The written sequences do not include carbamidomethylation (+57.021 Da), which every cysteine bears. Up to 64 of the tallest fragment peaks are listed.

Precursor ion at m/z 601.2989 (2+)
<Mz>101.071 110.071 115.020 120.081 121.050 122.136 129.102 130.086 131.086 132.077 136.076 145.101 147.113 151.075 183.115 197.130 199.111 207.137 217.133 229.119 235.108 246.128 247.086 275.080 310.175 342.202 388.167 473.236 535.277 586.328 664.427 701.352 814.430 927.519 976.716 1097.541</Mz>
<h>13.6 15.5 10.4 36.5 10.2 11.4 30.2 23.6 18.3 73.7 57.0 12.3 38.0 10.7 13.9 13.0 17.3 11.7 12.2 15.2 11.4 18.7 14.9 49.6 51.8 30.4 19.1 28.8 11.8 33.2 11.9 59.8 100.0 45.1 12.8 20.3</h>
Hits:
- NCLLDLYYK [0.99]
Modifications: only the fixed ones | Elemental formula: C55H84N12O16S | Bonds covered: 7 of 8 | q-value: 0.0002 | Species: Saccharomyces cerevisiae | Observed mass: 1200.583 Da
Ions assigned: y1-H2O = 129.102 | y1-NH3 = 130.086 | imm Y = 136.076 | y1 = 147.113 | internal LD = 229.119 | a2 = 247.086 | b2 = 275.080 | y2 = 310.175 | internal LLD = 342.202 | b3 = 388.167 | y3 = 473.236 | y8-H2O++ = 535.277 | y4 = 586.328 | y5 = 701.352 | y6 = 814.430 | y7 = 927.519

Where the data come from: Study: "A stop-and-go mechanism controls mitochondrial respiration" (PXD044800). Source species: Saccharomyces cerevisiae. The study asks how assembly of respiratory complex IV and ATP synthase (complex V) is coordinated in yeast mitochondria, identifying the protein Mra1 as a brake on complex IV assembly. Mitochondria from wild-type and knockout yeast were analysed by complexome profiling (blue-native gel slices) and by differential label-free proteomics of triplicate mitochondrial preparations. Conditions of this sample: material: mitochondria. Enzyme: trypsin. Acquisition was done on Orbitrap Exploris 480.